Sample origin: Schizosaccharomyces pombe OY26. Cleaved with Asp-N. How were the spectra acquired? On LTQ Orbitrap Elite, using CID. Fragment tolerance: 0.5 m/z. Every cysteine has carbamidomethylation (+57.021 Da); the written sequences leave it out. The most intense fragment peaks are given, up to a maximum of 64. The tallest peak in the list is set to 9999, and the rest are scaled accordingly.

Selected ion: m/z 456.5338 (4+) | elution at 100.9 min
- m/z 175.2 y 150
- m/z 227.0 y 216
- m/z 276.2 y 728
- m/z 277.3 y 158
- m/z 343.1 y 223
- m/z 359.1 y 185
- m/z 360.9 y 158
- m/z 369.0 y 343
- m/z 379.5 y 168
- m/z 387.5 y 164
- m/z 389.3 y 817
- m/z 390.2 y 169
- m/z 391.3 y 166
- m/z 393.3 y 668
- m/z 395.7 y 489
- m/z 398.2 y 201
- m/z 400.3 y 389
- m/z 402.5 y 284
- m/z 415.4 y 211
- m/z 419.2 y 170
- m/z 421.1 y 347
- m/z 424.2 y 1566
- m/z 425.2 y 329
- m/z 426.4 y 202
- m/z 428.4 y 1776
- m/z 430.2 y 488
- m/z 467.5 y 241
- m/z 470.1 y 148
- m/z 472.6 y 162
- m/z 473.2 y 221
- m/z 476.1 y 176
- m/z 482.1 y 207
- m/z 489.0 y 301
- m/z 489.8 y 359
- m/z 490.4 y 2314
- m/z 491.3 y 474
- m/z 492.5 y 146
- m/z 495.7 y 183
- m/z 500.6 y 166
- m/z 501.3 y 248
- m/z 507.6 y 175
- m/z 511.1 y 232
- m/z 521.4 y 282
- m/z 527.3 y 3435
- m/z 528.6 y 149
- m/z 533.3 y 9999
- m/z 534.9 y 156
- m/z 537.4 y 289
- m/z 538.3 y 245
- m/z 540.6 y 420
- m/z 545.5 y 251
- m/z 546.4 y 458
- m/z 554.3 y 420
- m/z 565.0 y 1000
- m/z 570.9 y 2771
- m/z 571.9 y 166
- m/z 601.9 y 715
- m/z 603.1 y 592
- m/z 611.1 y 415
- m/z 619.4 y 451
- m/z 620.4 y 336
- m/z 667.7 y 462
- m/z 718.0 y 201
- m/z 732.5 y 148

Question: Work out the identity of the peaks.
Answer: y2 +TR 276.2, y3 +L 389.3, y4 +T 490.4, y5 +E 619.4, y13^3+ 533.3, y14^3+ +L 570.9, b9^2+ 546.4, b12^2+ +IET 718.0, y13-18^3+ 527.3, a4 424.2, y3 isotope 390.2, y4 isotope 491.3

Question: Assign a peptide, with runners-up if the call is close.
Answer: (ac)-ALPKRIIKEIETLTR
ID confidence: 0.99